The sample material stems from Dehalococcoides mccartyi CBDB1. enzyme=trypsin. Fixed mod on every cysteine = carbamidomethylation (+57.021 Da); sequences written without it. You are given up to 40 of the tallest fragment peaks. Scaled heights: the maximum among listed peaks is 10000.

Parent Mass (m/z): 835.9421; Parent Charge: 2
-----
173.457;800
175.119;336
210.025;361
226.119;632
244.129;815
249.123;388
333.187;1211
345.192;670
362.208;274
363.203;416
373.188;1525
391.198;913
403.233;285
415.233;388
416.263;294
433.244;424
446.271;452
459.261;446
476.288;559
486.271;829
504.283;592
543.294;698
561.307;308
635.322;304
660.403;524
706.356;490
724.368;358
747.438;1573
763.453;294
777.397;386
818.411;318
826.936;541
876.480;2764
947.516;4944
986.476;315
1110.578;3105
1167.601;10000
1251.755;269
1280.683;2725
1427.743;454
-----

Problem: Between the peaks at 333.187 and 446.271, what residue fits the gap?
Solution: The spacing comes out at 113.084. That corresponds to leucine or isoleucine (L/I), residue mass 113.084.

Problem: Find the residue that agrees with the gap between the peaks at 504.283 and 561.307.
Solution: The match is glycine (G): gap 57.024, residue mass 57.021.

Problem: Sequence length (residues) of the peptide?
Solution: It has 16 residues.

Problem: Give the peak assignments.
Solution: 175.119 is y1 +R, 333.187 is y3 +SA, 446.271 is y4 +I, 660.403 is y6 +TI, 747.438 is y7 +S, 876.480 is y8 +E, 947.516 is y9 +A, 1110.578 is y10 +Y, 1167.601 is y11 +G, 1280.683 is y12 +L, 1427.743 is y13 +F, 244.129 is b3 +AAT, 391.198 is b4 +F, 504.283 is b5 +L, 561.307 is b6 +G, 724.368 is b7 +Y, 226.119 is b3-H2O, 373.188 is b4-H2O, 486.271 is b5-H2O, 543.294 is b6-H2O, 706.356 is b7-H2O, 777.397 is b8-H2O, 363.203 is a4, 476.288 is a5, 826.936 is precursor-H2O++, 249.123 is int TF, 362.208 is int TFL, 433.244 is int ATFL

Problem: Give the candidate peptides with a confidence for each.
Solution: AATFLGYAESTIISAR (confidence 99%)

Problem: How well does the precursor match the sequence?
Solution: The calculated m/z comes out at 835.9410, for an error of +1.3 ppm.

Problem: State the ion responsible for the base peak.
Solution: The annotation at m/z 1167.601 is y11, which stands for the last 11 residues (GYAESTIISAR), charge 1+.

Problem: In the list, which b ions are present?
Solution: b3, b4, b5, b6 and b7.

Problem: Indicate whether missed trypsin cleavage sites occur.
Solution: There are none.